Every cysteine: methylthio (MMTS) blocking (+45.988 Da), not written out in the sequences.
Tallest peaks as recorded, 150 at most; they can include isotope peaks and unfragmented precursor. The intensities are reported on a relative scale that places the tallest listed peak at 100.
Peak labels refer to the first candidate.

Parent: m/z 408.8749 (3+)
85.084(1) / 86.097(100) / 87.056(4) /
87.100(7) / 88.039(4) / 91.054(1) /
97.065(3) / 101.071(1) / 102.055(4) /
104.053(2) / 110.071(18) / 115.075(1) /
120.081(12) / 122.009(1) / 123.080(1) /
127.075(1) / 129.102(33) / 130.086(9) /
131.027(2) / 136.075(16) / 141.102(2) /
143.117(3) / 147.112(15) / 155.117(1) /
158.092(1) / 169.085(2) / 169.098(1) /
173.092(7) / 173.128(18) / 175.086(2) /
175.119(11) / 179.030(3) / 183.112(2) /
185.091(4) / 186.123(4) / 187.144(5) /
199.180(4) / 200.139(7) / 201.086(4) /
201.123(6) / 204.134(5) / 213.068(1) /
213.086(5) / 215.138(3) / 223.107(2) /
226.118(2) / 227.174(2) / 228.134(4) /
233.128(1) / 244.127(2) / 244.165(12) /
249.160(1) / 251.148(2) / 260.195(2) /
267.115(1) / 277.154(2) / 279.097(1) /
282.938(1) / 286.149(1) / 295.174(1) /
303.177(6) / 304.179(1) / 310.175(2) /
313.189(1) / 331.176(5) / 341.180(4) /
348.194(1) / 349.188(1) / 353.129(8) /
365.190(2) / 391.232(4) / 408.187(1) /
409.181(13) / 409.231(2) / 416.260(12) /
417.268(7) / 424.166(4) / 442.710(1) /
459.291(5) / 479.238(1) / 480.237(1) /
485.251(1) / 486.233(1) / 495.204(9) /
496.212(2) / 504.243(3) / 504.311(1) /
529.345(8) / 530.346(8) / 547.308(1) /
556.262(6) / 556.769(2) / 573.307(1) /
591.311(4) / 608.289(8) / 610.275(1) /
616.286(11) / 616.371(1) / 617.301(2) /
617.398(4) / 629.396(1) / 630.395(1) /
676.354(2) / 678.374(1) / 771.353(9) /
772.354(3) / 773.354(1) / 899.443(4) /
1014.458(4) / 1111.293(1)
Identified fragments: 86.097: immonium L/I, 129.102: y(1)-18, 136.075: immonium Y, 147.112: y(1), 495.204: y(5), 130.086: y(1)-17, 771.353: y(7), 608.289: y(6), 353.129: y(3), 87.100: immonium L/I isotope, 556.262: y(10)^2+, 204.134: y(2), 424.166: y(4), 88.039: immonium D, 341.180: internal-PDK, 1014.458: y(9), 899.443: y(8), 186.123: y(2)-18, 772.354: y(7) isotope, 504.243: internal-PDKY, 496.212: y(5) isotope, 773.354: y(7) 2nd isotope
Candidate: IPDKYLAACGK
Conf.: 99%
PTMs: only the fixed ones | Monoisotopic mass: 1223.6043 Da | Error: -1.1 ppm | Explained intensity: 46% | Bonds covered: 10 of 10 | Protein match: Elongation factor G, mitochondrial (MEF1, P25039) | Position in protein: 597-607 | Observed mass: 1223.603 Da
Apparently also in the isolation window: NLHNLTLLQR (3+), giving 175.119: y(1), 228.134: b(2), 303.177: y(2), 365.190: b(3), 416.260: y(3), 529.345: y(4), 630.395: y(5)

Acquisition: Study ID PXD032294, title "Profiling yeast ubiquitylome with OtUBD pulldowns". The sample under study is from Saccharomyces cerevisiae. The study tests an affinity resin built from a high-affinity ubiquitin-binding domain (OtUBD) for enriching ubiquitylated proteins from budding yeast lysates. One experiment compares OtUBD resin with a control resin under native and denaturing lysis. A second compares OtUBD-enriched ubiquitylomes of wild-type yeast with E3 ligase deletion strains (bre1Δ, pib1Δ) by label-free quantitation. Conditions of this sample: material: whole cell lysate, affinity pulldown eluate; medium: YPD; time: mid-exponential phase. enzyme=trypsin. Instrument: Q Exactive.